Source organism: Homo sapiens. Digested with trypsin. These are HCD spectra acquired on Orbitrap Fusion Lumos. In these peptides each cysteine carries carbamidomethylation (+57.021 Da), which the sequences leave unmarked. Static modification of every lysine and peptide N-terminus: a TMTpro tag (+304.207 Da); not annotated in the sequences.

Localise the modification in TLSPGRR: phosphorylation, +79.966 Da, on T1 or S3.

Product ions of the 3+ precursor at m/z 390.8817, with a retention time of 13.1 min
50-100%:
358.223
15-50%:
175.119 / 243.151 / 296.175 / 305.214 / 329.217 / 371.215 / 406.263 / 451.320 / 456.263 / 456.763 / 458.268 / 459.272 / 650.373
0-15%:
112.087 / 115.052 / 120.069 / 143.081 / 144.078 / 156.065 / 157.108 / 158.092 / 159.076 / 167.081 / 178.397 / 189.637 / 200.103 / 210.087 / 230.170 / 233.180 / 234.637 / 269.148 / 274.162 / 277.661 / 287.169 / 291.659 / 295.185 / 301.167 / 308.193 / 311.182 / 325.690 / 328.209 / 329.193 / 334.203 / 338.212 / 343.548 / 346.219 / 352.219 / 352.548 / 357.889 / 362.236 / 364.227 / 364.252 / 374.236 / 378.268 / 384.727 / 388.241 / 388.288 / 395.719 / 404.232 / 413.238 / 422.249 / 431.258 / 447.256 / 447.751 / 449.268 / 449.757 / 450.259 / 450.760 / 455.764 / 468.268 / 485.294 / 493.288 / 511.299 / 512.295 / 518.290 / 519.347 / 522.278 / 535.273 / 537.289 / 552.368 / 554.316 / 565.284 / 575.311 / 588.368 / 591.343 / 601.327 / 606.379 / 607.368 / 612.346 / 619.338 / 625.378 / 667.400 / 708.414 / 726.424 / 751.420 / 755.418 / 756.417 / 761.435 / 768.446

The modification sits at S3, so the peptide is TLS[+79.9663]PGRR. b1 at 406.263 and b2 at 519.347 can be explained by S3 but not by T1.

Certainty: almost certain
Fragment annotation:
112.087 imm. R-NH3
157.108 y1-H2O
158.092 y1-NH3
175.119 y1
234.637 y4-NH3^2+
243.151 y4^2+
277.661 y5-H3PO4^2+
305.214 cleaved tag
311.182 internal PGR
334.203 y6-H3PO4^2+
358.223 parent-H3PO4^3+
371.215 y3-NH3
378.268 a1
388.241 y3
406.263 b1
468.268 y4-NH3
485.294 y4
519.347 b2
554.316 y5-H3PO4
588.368 b3-H3PO4
667.400 y6-H3PO4